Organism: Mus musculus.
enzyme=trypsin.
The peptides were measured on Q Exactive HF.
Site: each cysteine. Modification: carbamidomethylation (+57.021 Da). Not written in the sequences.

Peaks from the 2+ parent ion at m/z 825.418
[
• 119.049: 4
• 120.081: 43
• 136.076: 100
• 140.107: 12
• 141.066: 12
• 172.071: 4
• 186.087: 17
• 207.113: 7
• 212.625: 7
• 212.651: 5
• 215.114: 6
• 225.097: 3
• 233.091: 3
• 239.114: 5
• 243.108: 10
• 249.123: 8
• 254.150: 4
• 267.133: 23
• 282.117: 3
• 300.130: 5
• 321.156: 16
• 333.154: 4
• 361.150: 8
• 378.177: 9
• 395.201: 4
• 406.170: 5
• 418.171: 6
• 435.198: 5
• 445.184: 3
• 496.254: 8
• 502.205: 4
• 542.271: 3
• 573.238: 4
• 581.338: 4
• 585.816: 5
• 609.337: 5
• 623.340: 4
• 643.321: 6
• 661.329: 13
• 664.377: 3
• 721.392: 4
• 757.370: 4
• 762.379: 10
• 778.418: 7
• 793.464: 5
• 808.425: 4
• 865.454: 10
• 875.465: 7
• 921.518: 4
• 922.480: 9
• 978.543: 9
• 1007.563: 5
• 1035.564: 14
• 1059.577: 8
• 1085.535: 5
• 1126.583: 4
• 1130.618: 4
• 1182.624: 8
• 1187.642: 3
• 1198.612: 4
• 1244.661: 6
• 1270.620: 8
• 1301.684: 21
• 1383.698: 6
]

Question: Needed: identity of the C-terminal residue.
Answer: T, threonine.

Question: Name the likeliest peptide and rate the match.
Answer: GGAYGGGAK(prop)LTHSGIFT 90%

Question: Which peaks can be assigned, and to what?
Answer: 120.081 -> immonium F | 136.076 -> immonium Y | 172.071 -> int(GGG) | 186.087 -> b3 | 225.097 -> int(HS) | 239.114 -> int(TH) | 243.108 -> int(GGGA) | 249.123 -> y2-H2O | 267.133 -> y2 | 282.117 -> int(HSG) | 378.177 -> a5 | 395.201 -> int(HSGI) | 406.170 -> b5 | 445.184 -> b6-H2O | 502.205 -> b7-H2O | 573.238 -> b8-H2O | 585.816 -> y11-NH3²⁺ | 643.321 -> y6-H2O | 661.329 -> y6 | 762.379 -> y7 | 875.465 -> y8 | 1059.577 -> y9 | 1130.618 -> y10 | 1187.642 -> y11 | 1244.661 -> y12 | 1270.620 -> b14 | 1301.684 -> y13 | 1383.698 -> b15

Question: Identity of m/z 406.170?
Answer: m/z 406.170, ion b5, the first 5 residues (GGAYG), charge 1+.

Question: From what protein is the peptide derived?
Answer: Presequence protease, mitochondrial (Pitrm1, Q8K411), residues 902 to 918.

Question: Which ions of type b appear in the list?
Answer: b3, b5, b14 and b15.